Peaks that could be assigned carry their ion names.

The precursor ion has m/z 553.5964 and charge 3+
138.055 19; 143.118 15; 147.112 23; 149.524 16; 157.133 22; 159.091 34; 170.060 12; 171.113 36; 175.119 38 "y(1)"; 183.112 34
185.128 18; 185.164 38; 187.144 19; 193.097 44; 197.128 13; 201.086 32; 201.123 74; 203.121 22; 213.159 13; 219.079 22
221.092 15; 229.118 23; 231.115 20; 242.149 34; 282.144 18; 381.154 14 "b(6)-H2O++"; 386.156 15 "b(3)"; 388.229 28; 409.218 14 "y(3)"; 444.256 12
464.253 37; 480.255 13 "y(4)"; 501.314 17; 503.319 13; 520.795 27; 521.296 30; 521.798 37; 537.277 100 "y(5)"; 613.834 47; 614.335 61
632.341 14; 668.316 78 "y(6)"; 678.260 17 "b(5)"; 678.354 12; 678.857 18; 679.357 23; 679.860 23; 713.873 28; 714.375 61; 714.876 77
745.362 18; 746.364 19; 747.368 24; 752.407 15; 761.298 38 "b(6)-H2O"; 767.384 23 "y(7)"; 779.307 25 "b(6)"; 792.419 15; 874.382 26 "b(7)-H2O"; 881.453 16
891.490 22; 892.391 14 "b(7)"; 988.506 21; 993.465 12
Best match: (-17.03)-QHHYETIVMGASFR
Estimated confidence: 99%
Lower-ranked matches: nothing close
Mass error: +0.2 ppm | Intensity explained: 24% | Protein: Transaldolase A (talA, P0A869) | Position in protein: 214-227 | Observed mass: 1657.767 Da | Order not fixed by the main ion series: Q1-H3, Y4-E5, S12-F13

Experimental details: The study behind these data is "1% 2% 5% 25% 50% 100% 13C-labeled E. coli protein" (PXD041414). The analysed material came from Escherichia coli. Conditions of this sample: material: cells; medium: M9 minimal medium with glucose; extract: TCA-acetone protein extract, FASP tryptic digest; treatment: 13C-glucose labelling; dose: 5% 13C atom abundance. The digesting enzyme was trypsin. The instrument was Orbitrap Fusion, and the fragmentation method was HCD.